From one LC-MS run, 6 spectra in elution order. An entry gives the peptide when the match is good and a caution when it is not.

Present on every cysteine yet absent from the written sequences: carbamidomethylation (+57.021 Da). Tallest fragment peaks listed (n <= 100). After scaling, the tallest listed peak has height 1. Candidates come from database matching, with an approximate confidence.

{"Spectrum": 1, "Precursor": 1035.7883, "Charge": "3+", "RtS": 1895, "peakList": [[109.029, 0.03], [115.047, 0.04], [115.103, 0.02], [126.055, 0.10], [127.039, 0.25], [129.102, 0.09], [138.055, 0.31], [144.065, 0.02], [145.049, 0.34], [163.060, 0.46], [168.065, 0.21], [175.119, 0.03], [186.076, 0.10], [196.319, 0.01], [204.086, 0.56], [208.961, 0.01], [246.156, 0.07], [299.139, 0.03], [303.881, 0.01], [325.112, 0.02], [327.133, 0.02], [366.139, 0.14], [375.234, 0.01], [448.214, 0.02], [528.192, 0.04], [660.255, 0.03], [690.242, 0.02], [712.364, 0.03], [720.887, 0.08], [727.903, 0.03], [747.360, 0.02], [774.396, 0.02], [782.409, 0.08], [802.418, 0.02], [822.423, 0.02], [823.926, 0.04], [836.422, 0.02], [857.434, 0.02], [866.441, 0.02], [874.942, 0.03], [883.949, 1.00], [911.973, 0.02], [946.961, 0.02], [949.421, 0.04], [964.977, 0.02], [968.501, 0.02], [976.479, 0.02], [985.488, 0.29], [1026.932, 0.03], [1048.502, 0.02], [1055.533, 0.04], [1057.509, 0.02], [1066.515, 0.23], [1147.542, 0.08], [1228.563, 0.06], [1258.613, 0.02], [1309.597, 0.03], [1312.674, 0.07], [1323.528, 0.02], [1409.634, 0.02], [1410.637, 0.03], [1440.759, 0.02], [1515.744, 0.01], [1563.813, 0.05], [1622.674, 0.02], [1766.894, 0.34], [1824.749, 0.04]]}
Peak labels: 138.055 ox HexNAc fragment; 144.065 ox HexNAc fragment; 168.065 ox HexNAc-2H2O; 175.119 y1; 186.076 ox HexNAc-H2O; 204.086 ox HexNAc; 299.139 a2; 327.133 b2; 366.139 ox HexHexNAc; 375.234 y3; 528.192 ox Hex2HexNAc; 712.364 b6; 782.409 Y0++; 883.949 Y1++; 985.488 Y2++; 1066.515 Y3++; 1147.542 Y4++; 1228.563 Y5++; 1563.813 Y0; 1766.894 Y1
Possible peptides:
- YYKGSLSYLN[Glycan:HexNAc2Hex7]VTR isolated at M+1, 0.90
Theoretical neutral mass: 3103.3378 Da
Residues the ladder does not order: K3-L6, S7-N10, V11-T12

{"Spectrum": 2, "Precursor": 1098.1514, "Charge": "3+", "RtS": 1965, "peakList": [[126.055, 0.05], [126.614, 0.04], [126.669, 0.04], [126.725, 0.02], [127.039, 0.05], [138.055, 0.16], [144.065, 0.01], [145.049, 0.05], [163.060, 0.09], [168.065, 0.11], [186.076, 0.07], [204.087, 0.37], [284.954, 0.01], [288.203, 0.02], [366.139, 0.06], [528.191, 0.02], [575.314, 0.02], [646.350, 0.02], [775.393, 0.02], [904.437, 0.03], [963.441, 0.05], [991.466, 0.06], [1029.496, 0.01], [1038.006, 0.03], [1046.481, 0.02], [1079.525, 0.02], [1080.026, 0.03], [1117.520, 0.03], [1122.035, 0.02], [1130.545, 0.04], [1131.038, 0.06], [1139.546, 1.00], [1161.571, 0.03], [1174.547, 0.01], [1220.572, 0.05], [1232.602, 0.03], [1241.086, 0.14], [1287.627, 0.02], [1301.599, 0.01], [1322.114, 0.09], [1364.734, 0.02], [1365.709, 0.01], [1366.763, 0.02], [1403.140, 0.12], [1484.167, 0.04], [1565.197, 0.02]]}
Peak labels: none made
Possible peptides: no peptide assigned

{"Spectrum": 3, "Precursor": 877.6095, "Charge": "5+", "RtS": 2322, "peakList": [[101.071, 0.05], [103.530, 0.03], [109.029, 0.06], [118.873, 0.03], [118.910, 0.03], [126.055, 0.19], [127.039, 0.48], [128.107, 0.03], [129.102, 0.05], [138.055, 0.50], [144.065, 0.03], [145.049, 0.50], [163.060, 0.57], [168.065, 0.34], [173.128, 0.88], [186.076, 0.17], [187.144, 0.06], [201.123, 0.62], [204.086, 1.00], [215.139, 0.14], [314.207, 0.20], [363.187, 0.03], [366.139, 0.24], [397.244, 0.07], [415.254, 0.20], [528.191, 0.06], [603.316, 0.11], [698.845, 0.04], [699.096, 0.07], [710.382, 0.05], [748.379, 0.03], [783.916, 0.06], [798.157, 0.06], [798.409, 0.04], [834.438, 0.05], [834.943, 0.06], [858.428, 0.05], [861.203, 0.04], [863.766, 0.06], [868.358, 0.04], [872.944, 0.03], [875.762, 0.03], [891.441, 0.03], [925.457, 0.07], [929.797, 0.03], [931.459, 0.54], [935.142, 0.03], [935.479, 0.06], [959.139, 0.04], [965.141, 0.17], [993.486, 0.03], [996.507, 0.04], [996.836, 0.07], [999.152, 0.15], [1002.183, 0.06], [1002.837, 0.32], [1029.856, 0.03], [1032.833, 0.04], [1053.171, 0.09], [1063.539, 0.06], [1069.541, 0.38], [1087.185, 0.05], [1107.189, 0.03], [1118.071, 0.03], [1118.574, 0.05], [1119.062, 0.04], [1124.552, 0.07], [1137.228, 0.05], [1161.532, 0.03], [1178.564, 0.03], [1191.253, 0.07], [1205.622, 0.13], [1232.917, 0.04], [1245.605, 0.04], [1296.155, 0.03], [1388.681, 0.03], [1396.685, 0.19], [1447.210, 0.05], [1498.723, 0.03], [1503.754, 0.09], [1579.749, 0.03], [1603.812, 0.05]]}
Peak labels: 129.102 y1-H2O; 138.055 ox HexNAc fragment; 144.065 ox HexNAc fragment; 168.065 ox HexNAc-2H2O; 173.128 a2; 186.076 ox HexNAc-H2O; 187.144 internal LT-CO; 201.123 b2; 204.086 ox HexNAc; 215.139 internal LT; 314.207 b3; 363.187 y3; 366.139 ox HexHexNAc; 397.244 b4-H2O; 415.254 b4; 528.191 ox Hex2HexNAc; 603.316 y10++; 710.382 y12++; 783.916 y13++; 834.438 y14++; 834.943 y14++ 13C; 863.766 y23+++; 891.441 b17-NH3++; 935.142 y25+++; 935.479 y25+++ 13C; 1069.541 Y1+++; 1137.228 Y2+++; 1191.253 Y3+++; 1205.622 y10; 1603.812 Y1++
Possible peptides:
- TVLTPATNHMGN[Glycan:HexNAc2Hex6]VTFTIPANREFKSEK isolated at M+2, 0.90
Theoretical neutral mass: 4381.0041 Da
Residues the ladder does not order: T1-V2, P5-V13, T16-I17, P18-K24, S25-K27

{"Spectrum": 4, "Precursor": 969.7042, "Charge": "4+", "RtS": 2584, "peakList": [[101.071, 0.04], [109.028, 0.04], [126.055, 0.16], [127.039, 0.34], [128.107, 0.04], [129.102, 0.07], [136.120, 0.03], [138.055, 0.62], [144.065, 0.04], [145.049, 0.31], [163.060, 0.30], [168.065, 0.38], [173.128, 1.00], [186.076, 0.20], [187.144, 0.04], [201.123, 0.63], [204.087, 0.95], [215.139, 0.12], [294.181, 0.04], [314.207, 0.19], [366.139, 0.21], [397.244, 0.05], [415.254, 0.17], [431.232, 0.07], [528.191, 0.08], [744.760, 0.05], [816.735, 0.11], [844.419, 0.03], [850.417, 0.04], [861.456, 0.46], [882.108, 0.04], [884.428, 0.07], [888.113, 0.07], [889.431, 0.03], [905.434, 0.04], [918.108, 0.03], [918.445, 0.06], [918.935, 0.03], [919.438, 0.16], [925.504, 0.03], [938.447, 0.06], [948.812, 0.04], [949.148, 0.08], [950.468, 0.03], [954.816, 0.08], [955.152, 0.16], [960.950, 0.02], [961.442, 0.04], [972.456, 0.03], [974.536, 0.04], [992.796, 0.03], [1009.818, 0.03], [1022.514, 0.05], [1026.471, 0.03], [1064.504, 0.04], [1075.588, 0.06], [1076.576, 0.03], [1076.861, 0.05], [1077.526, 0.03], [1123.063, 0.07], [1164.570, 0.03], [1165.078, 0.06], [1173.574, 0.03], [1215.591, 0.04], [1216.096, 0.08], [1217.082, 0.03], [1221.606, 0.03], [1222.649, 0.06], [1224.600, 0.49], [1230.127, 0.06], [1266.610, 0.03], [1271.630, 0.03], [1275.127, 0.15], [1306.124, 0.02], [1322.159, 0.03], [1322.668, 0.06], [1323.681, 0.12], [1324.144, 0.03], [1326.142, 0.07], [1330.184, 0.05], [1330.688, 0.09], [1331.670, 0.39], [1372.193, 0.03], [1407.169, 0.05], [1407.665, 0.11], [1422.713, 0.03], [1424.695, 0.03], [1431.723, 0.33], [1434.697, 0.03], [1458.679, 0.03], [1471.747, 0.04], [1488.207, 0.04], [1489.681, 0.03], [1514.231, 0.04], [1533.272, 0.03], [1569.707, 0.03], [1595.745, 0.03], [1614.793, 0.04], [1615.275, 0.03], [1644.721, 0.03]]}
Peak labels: 129.102 y1-H2O; 138.055 ox HexNAc fragment; 144.065 ox HexNAc fragment; 168.065 ox HexNAc-2H2O; 173.128 a2; 186.076 ox HexNAc-H2O; 187.144 internal LT-CO; 201.123 b2; 204.087 ox HexNAc; 215.139 internal LT; 294.181 y2; 314.207 b3; 366.139 ox HexHexNAc; 397.244 b4-H2O; 415.254 b4; 431.232 y7++; 528.191 ox Hex2HexNAc; 861.456 y7; 954.816 Y1+++; 955.152 Y1+++ 13C; 974.536 y8; 1022.514 Y2+++; 1075.588 y9; 1123.063 y20++; 1164.570 y21-H2O++; 1165.078 y21-NH3++; 1173.574 y21++; 1221.606 y22-NH3++; 1222.649 y10; 1230.127 y22++; 1330.184 Y0++; 1330.688 Y0++ 13C; 1431.723 Y1++; 1533.272 Y2++
Possible peptides:
- TVLTPATNHMGN[Glycan:HexNAc2Hex5]VTFTIPANREFK, 0.90
Theoretical neutral mass: 3874.7817 Da
Precursor mass error: +1.6 ppm
Residues the ladder does not order: T1-V2, P5-T14, P18-E22, F23-K24

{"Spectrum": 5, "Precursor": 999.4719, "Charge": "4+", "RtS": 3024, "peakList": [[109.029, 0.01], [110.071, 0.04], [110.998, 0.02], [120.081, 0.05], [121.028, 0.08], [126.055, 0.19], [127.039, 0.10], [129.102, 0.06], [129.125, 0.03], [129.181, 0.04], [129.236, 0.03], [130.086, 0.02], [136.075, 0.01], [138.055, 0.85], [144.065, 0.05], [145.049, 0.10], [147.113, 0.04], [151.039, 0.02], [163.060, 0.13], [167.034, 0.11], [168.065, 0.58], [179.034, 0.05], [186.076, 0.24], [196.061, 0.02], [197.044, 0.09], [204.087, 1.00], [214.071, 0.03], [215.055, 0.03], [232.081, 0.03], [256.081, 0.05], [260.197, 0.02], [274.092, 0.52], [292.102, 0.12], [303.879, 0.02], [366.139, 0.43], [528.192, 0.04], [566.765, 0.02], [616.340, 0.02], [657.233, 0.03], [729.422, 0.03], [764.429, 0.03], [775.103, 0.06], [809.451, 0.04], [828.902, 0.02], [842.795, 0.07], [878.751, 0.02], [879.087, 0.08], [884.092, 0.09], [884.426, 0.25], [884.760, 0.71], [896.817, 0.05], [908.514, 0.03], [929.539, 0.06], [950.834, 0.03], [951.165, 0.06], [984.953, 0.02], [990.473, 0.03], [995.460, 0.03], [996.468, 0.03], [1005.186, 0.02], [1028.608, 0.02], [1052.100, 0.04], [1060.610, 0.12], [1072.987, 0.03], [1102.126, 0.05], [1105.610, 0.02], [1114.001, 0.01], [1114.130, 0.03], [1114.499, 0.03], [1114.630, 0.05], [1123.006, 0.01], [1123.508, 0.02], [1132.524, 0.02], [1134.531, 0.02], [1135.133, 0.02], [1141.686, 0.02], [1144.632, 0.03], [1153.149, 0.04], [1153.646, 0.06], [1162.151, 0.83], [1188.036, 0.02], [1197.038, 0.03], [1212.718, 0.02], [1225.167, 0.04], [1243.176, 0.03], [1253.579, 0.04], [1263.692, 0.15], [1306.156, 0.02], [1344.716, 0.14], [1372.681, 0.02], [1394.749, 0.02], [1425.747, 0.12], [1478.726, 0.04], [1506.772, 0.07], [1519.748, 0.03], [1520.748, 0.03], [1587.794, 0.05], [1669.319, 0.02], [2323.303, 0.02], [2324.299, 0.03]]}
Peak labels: 110.071 imm(H); 129.102 y1-H2O; 130.086 y1-NH3; 138.055 ox HexNAc fragment; 144.065 ox HexNAc fragment; 147.113 y1; 168.065 ox HexNAc-2H2O; 186.076 ox HexNAc-H2O; 204.087 ox HexNAc; 274.092 ox NeuAc-H2O; 292.102 ox NeuAc; 366.139 ox HexHexNAc; 528.192 ox Hex2HexNAc; 616.340 y5; 657.233 ox HexHexNAcNeuAc; 729.422 y6; 775.103 Y1+++; 842.795 Y2+++; 896.817 Y3+++; 929.539 y8; 950.834 Y4+++; 951.165 Y4+++ 13C; 1028.608 y9; 1060.610 Y0++; 1141.686 y10; 1162.151 Y1++; 1212.718 y11; 1263.692 Y2++; 1344.716 Y3++; 1425.747 Y4++; 1506.772 Y5++; 2323.303 Y1; 2324.299 Y1 13C
Possible peptides:
- ISKIN[Glycan:HexNAc3Hex6NeuAc1]NTHALVSLLQNLNK isolated at M+2, 0.90
Theoretical neutral mass: 3991.8618 Da
Residues the ladder does not order: I1-H8, S12-L13, Q15-N18

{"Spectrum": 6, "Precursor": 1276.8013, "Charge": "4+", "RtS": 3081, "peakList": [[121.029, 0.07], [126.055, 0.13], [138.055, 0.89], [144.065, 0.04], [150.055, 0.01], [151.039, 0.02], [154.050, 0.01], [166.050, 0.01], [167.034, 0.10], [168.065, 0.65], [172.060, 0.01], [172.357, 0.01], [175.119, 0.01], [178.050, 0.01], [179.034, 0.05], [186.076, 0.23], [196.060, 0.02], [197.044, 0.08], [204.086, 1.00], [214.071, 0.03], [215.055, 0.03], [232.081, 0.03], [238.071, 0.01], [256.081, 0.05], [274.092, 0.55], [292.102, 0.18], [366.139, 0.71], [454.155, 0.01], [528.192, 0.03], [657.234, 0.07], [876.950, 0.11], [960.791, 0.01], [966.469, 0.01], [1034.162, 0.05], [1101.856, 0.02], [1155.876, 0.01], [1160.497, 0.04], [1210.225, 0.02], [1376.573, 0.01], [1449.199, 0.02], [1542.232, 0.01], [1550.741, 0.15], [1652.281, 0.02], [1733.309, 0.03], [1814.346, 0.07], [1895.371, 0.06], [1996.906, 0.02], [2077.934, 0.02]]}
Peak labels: none made
Possible peptides: none found

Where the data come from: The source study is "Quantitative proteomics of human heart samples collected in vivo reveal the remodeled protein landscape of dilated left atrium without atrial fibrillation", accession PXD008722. Sample organism: Homo sapiens. Deep label-free proteomics of cardiac biopsies taken during mitral valve surgery from patients with mitral valve regurgitation and dilated left atrium but no atrial fibrillation, comparing right atrium, left atrium and left ventricle. These runs cover only right atrial biopsies from three individuals, each pre-fractionated into 12 high-pH fractions. Sample conditions: material: right atrium biopsy; clinical group: mitral valve regurgitation; fraction: 5. Protease for the digest: trypsin. Note that the data were acquired on Q Exactive with HCD fragmentation.